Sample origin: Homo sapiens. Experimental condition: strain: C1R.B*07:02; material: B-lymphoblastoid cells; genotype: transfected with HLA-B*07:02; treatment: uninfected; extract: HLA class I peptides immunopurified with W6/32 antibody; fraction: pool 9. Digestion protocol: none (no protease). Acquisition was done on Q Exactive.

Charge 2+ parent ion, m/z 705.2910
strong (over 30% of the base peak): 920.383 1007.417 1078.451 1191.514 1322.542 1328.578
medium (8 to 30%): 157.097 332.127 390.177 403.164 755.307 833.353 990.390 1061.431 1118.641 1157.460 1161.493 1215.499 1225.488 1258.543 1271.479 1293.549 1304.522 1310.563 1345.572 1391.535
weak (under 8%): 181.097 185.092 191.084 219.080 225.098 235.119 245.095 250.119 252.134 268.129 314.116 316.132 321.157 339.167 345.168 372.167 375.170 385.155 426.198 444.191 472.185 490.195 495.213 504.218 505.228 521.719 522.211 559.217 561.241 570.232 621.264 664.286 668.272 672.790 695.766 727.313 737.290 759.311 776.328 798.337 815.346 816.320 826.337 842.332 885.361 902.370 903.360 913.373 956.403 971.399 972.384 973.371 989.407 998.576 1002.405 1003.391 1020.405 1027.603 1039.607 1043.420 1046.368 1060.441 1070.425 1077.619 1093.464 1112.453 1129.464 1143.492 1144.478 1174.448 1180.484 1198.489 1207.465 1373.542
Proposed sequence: SPM[+15.9949]ASSGNTGNHSF (0.99)
Theoretical neutral mass: 1408.5677 Da
Precursor mass error: -0.2 ppm
Intensity explained: 55%
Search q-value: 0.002
Measured neutral mass: 1408.567 Da
Order taken from the database: N8-T9, S13-F14
Ion assignments: 157.097 a2, 185.092 b2, 191.084 M[+15.9949]A-CO internal, 219.080 M[+15.9949]A internal, 225.098 HS internal, 245.095 PM[+15.9949] internal, 268.129 b3-CH4SO, 314.116 b3-H2O, 316.132 PM[+15.9949]A internal, 332.127 b3, 339.167 b4-CH4SO, 372.167 y3-H2O, 375.170 a4, 385.155 b4-H2O, 390.177 y3, 403.164 b4, 426.198 b5-CH4SO, 472.185 b5-H2O, 490.195 b5, 504.218 y4, 559.217 b6-H2O, 561.241 y5, 570.232 b12-H2O²⁺, 759.311 y7-NH3, 776.328 y7, 815.346 y8-H2O, 816.320 y8-NH3, 833.353 y8, 902.370 y9-H2O, 903.360 y9-NH3, 920.383 y9, 956.403 b11-CH4SO, 989.407 y10-H2O, 990.390 y10-NH3, 1007.417 y10, 1020.405 b11, 1060.441 y11-H2O, 1061.431 y11-NH3, 1078.451 y11, 1093.464 b12-CH4SO, 1129.464 a12, 1157.460 b12, 1161.493 y12-CH4SO, 1225.488 y12, 1258.543 y13-CH4SO, 1304.522 y13-H2O, 1322.542 y13